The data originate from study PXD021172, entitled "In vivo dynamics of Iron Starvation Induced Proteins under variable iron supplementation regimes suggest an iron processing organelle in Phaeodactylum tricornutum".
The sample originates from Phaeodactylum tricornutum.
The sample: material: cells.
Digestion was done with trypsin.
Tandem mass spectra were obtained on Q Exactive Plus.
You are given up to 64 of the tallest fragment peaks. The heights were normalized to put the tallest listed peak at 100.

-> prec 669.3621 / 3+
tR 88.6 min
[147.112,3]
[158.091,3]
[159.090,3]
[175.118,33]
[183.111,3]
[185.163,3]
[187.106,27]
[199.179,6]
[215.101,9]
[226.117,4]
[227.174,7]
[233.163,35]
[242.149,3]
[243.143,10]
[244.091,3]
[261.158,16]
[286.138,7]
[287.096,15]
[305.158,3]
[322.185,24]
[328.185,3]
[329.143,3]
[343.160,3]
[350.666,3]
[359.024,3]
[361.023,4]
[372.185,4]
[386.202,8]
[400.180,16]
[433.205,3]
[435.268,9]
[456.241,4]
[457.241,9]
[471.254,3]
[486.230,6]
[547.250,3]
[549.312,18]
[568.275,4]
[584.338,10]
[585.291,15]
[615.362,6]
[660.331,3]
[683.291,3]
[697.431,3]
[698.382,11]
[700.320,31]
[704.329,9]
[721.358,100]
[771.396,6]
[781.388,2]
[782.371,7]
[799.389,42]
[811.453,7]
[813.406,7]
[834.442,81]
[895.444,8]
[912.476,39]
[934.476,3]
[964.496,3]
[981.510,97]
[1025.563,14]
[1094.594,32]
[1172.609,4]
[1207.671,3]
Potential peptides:
#1 DVNKQDVLLFID[Carbamidomethyl]NIFR [probable, 90%]
Mods: carbamidomethylation on D12; Monoisotopic mass: 2005.0633 Da; Precursor error: +0.6 ppm; Bonds covered: 14 of 15; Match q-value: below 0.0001; Precursor neutral mass: 2005.064 Da; Residues the ladder does not order: D1-V2
Fragment annotation: 175.118 (y1), 322.185 (y2), 435.268 (y3), 549.312 (y4), 721.358 (y5), 834.442 (y6), 981.510 (y7), 1094.594 (y8), 1207.671 (y9), 215.101 (b2), 329.143 (b3), 457.241 (b4), 585.291 (b5), 700.320 (b6), 350.666 (b6++), 799.389 (b7), 912.476 (b8), 1025.563 (b9), 1172.609 (b10), 158.091 (y1-NH3), 305.158 (y2-NH3), 704.329 (y5-NH3), 964.496 (y7-NH3), 568.275 (b5-NH3), 683.291 (b6-NH3), 781.388 (b7-H2O), 782.371 (b7-NH3), 895.444 (b8-NH3), 187.106 (a2), 771.396 (a7), 199.179 (int. LL-CO), 227.174 (int. LL), 233.163 (int. LF-CO), 243.143 (int. NK), 244.091 (int. QD), 261.158 (int. LF), 286.138 (int. ID[Carbamidomethyl]), 287.096 (int. D[Carbamidomethyl]N), 328.185 (int. DVL), 343.160 (int. QDV), 372.185 (int. KQD), 400.180 (int. ID[Carbamidomethyl]N), 433.205 (int. FID[Carbamidomethyl]), 456.241 (int. QDVL), 471.254 (int. KQDV), 486.230 (int. NKQD), 547.250 (int. FID[Carbamidomethyl]N)